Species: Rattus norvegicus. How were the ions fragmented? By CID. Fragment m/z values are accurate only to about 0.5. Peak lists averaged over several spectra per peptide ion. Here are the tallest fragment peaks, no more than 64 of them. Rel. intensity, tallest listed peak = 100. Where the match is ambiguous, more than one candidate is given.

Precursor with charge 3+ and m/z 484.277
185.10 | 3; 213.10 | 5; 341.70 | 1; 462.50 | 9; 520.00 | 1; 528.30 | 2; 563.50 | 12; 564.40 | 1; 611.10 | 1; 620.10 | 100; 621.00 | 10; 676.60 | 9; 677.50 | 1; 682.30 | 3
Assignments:
682.30	y6
462.50	y8 2+ +LK
563.50	y10 2+ +SD
620.10	y11 2+ +I
676.60	y12 2+ +L
213.10	b2 +VL
528.30	b5 +ISD
185.10	a2
Sequence: VLISDLKPSTSYK (very high, 99%)
Modified residues: none
Order not fixed by the main ion series: S4-D5, L6-K7, P8-K13